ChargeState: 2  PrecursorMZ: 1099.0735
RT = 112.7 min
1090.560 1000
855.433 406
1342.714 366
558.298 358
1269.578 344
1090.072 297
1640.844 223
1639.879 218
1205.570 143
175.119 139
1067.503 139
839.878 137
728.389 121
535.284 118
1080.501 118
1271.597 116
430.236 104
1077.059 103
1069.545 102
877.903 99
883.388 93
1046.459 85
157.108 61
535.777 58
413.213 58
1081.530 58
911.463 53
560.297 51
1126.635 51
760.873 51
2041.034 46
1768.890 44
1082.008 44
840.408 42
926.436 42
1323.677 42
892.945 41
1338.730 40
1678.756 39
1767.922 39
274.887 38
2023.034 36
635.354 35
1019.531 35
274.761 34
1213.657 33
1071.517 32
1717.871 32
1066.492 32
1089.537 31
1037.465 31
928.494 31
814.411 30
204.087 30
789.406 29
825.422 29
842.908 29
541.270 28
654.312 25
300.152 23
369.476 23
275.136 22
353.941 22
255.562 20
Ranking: {"RQFQPTVAVVSEPAEQPASR": "90%"}
PTMs: none
Calculated mass: 2196.1287 Da
Error: +1.7 ppm
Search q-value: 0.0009
Measured neutral mass: 2196.132 Da
Order not fixed by the main ion series: Q2-Q4, P5-A8, P13-E15, P17-S19
Peak identities: 175.12 = y1 +R | 430.24 = y4 +PAS | 558.30 = y5 +Q | 855.43 = y8 +PAE | 1071.52 = y10 +SE | 2041.03 = y19 | 560.30 = b4 | 928.49 = b8 | 1126.64 = b10 +VV | 1213.66 = b11 +S | 1342.71 = b12 +E | 1767.92 = b16 | 2023.03 = b19 +PAS | 157.11 = y1-H2O | 413.21 = y4-NH3 | 541.27 = y5-NH3 | 1323.68 = y13-NH3 | 911.46 = b8-NH3 | 1090.07 = precursor-H2O(2+) | 1090.56 = precursor-NH3(2+)

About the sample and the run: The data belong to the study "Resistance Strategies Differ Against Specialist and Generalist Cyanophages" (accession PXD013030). Experimental condition: organism: Synechococcus; treatment: cyanophage infection. Protease for the digest: trypsin. Mass spectrometer: Q Exactive. Fragmentation method: HCD.